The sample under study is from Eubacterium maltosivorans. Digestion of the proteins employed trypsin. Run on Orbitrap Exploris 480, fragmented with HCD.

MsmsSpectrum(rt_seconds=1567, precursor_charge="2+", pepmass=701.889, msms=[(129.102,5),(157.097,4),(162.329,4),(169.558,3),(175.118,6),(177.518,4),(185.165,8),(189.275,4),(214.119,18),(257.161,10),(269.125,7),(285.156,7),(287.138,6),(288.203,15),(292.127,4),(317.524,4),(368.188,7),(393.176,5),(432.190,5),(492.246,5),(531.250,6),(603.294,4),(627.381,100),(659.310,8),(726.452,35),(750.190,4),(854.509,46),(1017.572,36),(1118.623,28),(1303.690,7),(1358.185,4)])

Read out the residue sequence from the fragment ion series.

The neutral mass of the precursor (m/z 701.889, 2+) is 1401.763 Da.

y series, C-terminal residue first, counted from water plus a proton (19.018):
y1 175.118: +156.100 = R
y2 288.203: +113.085 = L/I
y? 627.381: +339.178 = residues not identified by this step
y? 726.452: +99.071 = V
y? 854.509: +128.057 = Q
y? 1017.572: +163.063 = Y
y? 1118.623: +101.051 = T
y? 1303.690: +185.067 = tentatively A + N, or G + Q, order unknown
Difference between MH+ and the last y ion: 99.08 = V

b series, read from the N-terminus, beginning at a proton (1.007):
b? 157.097: +156.090 = tentatively R, or G + V, order unknown
b? 214.119: +57.022 = G
b? 285.156: +71.037 = A

From b 157.097, y 1303.690 and the neutral mass: 57.01 = G

Putting the steps together: VGGATYQV<339.178>LR. This is not a full sequence. L is written for L/I.

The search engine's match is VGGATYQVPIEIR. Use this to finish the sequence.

339.178 Da is PIE, whose residues add up to 339.179.
Whole peptide: calculated 1401.762 Da, measured 1401.763.

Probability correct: 99%
Peak identities:
- 129.102: a2
- 157.097: b2
- 175.118: y1
- 214.119: b3
- 257.161: a4
- 285.156: b4
- 288.203: y2
- 292.127: internal YQ
- 368.188: b5-H2O
- 393.176: internal TYQ
- 492.246: internal TYQV
- 531.250: b6-H2O
- 627.381: y5
- 659.310: b7-H2O
- 726.452: y6
- 854.509: y7
- 1017.572: y8
- 1118.623: y9
- 1303.690: y12